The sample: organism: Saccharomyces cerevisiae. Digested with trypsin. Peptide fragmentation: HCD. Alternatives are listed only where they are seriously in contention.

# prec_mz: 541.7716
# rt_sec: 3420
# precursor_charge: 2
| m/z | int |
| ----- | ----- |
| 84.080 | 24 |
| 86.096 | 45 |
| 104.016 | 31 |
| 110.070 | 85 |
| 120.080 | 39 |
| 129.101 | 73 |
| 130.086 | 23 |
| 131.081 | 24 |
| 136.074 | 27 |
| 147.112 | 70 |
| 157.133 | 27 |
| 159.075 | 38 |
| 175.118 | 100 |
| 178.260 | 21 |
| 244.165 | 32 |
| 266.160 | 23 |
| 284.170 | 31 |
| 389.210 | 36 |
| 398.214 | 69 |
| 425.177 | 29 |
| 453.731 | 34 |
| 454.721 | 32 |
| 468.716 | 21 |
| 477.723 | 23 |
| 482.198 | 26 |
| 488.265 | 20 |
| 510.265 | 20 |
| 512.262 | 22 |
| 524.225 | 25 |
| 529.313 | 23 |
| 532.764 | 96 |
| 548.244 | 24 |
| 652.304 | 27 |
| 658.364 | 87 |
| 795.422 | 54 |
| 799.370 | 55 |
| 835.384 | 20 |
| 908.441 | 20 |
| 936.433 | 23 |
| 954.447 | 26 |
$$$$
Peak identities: 147.112 [y1 +K] | 284.170 [y2 +H] | 488.265 [y4 +GF] | 658.364 [y6 +GI] | 795.422 [y7 +H] | 398.214 [y7(2+)] | 159.075 [b2 +SA] | 425.177 [b4 +EH] | 482.198 [b5 +G] | 652.304 [b7 +IG] | 799.370 [b8 +F] | 936.433 [b9 +H] | 468.716 [b9(2+)] | 129.101 [y1-18] | 130.086 [y1-17] | 266.160 [y2-18] | 453.731 [y8-18(2+)] | 131.081 [a2] | 532.764 [precursor-18(2+)] | 84.080 [immonium K-17] | 86.096 [immonium L/I] | 110.070 [immonium H] | 120.080 [immonium F]
Top hit: SAEHGIGFHK, probability 99%
Elemental formula: C48H71N15O14
Calculated mass: 1081.5305 Da
Precursor error: -1.7 ppm
Measured neutral mass: 1081.529 Da
Peptide ends: one end was not made by the enzyme
Order not fixed by the main ion series: S1-A2